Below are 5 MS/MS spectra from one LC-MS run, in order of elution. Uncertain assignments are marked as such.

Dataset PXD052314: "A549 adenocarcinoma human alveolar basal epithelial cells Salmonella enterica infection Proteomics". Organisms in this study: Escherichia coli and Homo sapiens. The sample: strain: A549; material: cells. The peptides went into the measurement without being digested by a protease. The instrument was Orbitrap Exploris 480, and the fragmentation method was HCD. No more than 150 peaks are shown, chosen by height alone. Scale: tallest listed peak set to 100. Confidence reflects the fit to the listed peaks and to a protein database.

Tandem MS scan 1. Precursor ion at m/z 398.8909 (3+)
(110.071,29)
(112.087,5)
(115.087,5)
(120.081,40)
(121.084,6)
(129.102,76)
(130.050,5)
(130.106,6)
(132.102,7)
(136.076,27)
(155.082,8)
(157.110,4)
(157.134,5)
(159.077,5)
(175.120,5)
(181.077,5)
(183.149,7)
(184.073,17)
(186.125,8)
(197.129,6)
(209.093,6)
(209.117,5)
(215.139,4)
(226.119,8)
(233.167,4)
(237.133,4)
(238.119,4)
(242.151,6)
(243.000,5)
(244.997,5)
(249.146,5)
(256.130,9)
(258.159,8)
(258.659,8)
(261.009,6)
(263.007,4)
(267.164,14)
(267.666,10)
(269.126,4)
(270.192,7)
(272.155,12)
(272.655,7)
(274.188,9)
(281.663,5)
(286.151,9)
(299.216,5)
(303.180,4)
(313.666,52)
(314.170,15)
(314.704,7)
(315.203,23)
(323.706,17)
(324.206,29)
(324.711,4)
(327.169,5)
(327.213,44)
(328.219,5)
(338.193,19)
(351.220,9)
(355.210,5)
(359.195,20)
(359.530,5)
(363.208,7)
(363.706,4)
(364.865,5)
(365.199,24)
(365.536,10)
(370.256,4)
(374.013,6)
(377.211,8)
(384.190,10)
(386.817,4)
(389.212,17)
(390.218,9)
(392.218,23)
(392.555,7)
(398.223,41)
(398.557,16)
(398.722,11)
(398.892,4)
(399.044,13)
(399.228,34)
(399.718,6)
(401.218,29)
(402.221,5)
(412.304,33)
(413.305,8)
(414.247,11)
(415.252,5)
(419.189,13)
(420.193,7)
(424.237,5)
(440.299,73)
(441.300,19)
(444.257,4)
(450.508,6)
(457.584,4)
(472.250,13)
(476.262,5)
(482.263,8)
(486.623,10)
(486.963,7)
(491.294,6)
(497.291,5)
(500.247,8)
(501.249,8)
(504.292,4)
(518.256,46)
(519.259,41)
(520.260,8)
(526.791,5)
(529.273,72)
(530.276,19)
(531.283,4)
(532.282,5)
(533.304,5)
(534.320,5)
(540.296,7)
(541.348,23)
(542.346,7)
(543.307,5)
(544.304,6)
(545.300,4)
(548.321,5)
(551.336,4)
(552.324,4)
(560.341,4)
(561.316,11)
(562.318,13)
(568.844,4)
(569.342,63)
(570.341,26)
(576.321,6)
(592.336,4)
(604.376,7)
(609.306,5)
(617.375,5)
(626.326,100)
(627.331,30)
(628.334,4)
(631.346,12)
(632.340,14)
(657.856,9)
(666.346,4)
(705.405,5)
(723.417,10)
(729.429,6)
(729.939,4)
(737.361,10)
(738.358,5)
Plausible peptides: {"RVAIEPGAPRE": "firm"}
Explained peaks: 401.218 is y3, 472.250 is y4, 529.273 is y5, 626.326 is y6, 313.666 is y6(2+), 327.213 is b3, 440.299 is b4, 569.342 is b5, 723.417 is b7, 130.050 is y1-H2O, 286.151 is y2-H2O, 384.190 is y3-NH3, 609.306 is y6-NH3, 737.361 is y7-H2O, 120.081 is b2-NH3(2+), 551.336 is b5-H2O, 705.405 is b7-H2O, 299.216 is a3, 412.304 is a4, 541.348 is a5, 398.892 is p(3+), 155.082 is int PG, 226.119 is int PGA, 314.170 is int AIE, 112.087 is immonium R-NH3, 328.219 is b3 isotope, 402.221 is y3 isotope, 413.305 is a4 isotope, 441.300 is b4 isotope, 530.276 is y5 isotope, 531.283 is y5 2nd isotope, 542.346 is a5 isotope, 570.341 is b5 isotope, 627.331 is y6 isotope, 628.334 is y6 2nd isotope, 738.358 is y7-H2O isotope

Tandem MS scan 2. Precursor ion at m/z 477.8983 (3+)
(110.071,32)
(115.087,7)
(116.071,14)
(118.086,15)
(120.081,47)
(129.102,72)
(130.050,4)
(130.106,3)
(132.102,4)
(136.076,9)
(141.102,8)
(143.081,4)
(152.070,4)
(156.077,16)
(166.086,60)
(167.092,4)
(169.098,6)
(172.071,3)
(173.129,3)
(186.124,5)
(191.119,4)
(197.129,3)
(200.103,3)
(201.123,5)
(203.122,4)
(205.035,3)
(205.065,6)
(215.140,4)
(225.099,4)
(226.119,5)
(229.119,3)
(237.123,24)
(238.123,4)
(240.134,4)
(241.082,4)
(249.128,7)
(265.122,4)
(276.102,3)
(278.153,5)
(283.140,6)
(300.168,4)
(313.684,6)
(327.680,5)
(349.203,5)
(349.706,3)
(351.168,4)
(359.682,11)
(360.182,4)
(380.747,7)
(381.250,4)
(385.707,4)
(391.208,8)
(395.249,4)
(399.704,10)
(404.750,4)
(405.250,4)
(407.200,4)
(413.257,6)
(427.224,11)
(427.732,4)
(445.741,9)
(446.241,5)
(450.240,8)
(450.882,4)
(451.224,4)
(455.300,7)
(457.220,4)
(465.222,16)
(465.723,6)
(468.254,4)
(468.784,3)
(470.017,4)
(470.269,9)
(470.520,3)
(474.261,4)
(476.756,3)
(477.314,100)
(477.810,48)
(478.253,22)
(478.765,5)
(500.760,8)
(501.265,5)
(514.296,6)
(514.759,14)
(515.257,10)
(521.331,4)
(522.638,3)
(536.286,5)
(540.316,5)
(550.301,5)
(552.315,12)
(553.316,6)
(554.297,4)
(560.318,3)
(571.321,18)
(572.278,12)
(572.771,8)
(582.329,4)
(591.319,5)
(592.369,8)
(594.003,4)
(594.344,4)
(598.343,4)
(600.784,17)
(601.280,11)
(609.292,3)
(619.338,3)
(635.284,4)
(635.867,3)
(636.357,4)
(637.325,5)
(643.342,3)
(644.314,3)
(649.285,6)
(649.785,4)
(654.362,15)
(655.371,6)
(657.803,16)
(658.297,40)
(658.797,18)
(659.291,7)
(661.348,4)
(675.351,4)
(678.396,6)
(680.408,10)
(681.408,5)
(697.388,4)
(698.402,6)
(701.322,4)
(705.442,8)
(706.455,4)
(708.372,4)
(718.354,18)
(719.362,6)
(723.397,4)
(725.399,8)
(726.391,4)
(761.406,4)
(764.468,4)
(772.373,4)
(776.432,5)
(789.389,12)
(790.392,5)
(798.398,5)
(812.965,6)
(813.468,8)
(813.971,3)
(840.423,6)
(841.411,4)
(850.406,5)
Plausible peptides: {"DRGGKFHMVDGNV": "good"}
Explained peaks: 118.086 is y1, 661.348 is b6, 798.398 is b7, 399.704 is b7(2+), 465.222 is b8(2+), 514.759 is b9(2+), 572.278 is b10(2+), 600.784 is b11(2+), 657.803 is b12(2+), 156.077 is b3-H2O(2+), 249.128 is b5-NH3(2+), 644.314 is b6-NH3, 649.285 is b12-NH3(2+), 110.071 is immonium H, 120.081 is immonium F, 465.723 is b8(2+) isotope, 515.257 is b9(2+) isotope, 649.785 is b12-NH3(2+) isotope

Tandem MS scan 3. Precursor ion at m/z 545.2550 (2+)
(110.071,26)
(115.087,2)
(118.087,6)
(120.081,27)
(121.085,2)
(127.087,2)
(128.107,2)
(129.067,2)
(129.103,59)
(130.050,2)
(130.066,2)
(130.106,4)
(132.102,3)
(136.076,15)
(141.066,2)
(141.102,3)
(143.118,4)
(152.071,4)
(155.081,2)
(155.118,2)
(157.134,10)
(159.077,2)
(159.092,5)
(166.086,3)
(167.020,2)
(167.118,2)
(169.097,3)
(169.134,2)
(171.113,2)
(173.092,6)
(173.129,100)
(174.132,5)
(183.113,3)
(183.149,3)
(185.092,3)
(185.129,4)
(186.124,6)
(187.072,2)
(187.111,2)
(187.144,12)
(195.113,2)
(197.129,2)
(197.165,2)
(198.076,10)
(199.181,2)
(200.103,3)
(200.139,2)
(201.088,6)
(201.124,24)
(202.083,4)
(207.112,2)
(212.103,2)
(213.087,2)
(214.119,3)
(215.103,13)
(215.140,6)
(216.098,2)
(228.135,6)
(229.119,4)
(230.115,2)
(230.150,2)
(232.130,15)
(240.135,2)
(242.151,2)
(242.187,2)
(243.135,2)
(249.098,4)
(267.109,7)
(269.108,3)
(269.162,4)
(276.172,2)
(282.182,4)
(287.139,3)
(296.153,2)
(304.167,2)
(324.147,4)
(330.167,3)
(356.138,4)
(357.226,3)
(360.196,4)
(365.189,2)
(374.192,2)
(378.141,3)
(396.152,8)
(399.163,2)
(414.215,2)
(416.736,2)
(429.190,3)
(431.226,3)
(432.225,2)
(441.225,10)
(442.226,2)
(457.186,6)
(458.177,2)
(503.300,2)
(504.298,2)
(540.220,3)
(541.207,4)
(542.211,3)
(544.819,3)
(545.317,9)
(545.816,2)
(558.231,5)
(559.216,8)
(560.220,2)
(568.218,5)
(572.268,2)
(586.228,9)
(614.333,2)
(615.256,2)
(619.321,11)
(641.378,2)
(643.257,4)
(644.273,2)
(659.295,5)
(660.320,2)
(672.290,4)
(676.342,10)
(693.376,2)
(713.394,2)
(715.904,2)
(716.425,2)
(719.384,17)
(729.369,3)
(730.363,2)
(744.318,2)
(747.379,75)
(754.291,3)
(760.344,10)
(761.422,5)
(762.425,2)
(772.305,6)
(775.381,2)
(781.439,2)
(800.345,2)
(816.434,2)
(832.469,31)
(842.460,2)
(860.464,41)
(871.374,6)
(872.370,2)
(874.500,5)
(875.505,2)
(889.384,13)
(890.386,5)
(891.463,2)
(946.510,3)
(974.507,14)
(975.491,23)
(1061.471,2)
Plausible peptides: none found

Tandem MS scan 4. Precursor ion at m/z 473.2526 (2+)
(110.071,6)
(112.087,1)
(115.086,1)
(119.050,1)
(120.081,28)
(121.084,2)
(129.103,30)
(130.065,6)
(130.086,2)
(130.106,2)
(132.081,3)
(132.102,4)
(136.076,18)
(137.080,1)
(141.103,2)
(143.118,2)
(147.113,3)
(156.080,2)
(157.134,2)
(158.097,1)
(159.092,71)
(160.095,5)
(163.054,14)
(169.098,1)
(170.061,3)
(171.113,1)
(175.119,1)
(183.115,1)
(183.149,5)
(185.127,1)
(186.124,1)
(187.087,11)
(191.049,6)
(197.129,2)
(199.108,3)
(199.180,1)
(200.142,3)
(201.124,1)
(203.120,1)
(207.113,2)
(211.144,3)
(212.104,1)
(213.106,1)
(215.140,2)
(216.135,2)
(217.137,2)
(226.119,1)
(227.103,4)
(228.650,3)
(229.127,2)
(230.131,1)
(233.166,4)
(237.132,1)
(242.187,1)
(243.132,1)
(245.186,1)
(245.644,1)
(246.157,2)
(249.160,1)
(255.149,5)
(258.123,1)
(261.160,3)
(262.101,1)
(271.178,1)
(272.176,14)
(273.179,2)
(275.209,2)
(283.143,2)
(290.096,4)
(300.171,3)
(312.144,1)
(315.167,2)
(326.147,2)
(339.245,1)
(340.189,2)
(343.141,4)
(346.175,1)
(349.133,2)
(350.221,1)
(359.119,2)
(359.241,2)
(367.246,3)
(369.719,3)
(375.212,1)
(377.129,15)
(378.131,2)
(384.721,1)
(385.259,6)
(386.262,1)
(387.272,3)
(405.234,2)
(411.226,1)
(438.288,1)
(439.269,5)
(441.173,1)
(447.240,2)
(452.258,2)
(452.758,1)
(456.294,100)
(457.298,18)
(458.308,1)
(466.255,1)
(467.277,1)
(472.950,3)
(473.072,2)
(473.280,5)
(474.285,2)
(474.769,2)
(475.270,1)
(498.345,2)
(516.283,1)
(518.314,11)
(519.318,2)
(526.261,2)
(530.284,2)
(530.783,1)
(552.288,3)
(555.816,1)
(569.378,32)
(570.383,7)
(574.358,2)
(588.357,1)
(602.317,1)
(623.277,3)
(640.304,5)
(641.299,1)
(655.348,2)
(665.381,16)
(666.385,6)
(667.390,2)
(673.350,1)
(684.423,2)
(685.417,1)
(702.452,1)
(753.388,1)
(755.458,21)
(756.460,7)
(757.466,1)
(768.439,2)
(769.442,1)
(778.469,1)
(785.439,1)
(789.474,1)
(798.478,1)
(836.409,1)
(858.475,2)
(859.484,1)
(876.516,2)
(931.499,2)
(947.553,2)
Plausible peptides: {"SCWLPLRA": "good"}
Explained peaks: 246.157 is y2, 359.241 is y3, 456.294 is y4, 228.650 is y4(2+), 569.378 is y5, 755.458 is y6, 858.475 is y7, 191.049 is b2, 377.129 is b3, 229.127 is y2-NH3, 439.269 is y4-NH3, 369.719 is y6-NH3(2+), 359.119 is b3-H2O, 163.054 is a2, 349.133 is a3, 183.149 is int LP-CO, 211.144 is int LP, 262.101 is int CW-CO, 272.176 is int WL-CO, 290.096 is int CW, 300.171 is int WL, 367.246 is int PLR, 112.087 is immonium R-NH3, 159.092 is immonium W, 160.095 is immonium W isotope, 273.179 is int WL-CO isotope, 378.131 is b3 isotope, 457.298 is y4 isotope, 570.383 is y5 isotope, 756.460 is y6 isotope, 757.466 is y6 2nd isotope, 859.484 is y7 isotope

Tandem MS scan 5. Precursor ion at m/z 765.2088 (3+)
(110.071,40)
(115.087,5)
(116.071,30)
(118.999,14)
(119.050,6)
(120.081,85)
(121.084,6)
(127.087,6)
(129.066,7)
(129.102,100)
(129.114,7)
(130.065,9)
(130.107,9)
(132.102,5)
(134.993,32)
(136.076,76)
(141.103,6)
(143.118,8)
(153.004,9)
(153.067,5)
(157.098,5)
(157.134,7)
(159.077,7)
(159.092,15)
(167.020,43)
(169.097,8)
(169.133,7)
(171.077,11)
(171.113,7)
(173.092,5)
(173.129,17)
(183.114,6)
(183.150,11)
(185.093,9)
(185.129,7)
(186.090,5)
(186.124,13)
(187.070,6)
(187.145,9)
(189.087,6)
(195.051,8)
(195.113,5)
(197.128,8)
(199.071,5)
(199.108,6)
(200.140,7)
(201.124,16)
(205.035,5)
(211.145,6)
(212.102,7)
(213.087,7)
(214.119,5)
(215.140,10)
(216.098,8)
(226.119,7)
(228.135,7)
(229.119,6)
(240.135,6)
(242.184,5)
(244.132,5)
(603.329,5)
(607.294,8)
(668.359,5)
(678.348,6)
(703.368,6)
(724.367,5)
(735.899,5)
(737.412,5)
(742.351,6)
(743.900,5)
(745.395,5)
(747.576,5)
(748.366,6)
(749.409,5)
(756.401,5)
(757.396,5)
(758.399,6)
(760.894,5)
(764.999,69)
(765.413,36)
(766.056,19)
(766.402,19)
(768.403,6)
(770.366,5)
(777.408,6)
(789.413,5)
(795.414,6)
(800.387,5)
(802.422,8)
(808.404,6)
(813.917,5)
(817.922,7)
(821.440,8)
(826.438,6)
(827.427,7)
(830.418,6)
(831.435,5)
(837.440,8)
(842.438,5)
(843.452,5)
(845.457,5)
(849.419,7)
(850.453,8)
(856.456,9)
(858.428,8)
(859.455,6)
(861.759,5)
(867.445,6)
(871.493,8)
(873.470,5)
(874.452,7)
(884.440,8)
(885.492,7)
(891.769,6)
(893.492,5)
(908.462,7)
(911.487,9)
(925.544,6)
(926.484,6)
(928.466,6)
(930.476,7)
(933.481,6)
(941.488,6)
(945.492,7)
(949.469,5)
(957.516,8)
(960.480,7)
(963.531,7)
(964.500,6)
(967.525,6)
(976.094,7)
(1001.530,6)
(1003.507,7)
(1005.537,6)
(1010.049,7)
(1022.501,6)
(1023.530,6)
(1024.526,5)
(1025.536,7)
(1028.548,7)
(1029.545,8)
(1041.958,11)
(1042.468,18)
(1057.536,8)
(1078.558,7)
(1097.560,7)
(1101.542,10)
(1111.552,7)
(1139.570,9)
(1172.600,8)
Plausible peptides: not identified